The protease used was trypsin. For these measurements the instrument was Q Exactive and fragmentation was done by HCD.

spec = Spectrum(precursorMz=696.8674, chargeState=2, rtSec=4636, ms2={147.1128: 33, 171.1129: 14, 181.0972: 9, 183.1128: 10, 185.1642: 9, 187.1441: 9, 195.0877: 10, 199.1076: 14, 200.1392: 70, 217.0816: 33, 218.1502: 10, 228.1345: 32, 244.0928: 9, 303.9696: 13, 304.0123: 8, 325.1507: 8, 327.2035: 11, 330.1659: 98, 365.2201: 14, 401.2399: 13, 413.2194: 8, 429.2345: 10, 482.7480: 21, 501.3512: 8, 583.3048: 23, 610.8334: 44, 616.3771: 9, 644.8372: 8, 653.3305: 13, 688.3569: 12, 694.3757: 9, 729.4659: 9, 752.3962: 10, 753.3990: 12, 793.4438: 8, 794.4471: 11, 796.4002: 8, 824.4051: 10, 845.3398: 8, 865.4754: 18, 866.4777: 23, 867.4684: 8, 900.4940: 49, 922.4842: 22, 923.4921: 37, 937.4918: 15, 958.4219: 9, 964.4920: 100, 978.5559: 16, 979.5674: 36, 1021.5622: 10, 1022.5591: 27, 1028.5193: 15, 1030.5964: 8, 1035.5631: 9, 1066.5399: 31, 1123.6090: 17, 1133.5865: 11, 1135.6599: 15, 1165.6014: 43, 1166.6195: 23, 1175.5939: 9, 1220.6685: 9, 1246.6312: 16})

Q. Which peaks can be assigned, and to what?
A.
y1 +K: 147.1128
y2 +A: 218.1502
y3 +F: 365.2201
y7: 824.4051
y8 +L: 937.4918
y9 +E: 1066.5399
y10 +V: 1165.6014
y10²⁺: 583.3048
b2 +NI: 228.1345
b3 +V: 327.2035
b9: 1028.5193
b10 +F: 1175.5939
b11 +A: 1246.6312
a2: 200.1392
precursor-NH3²⁺: 688.3569

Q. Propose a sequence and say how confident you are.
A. NIVELMRGDFAK
Confidence: 0.99
Next best: nothing close
Probable co-eluting peptide: GNPTVEVDLFTAK (2+), giving y6 694.3757, y7 793.4438, y8 922.4842, y9 1021.5622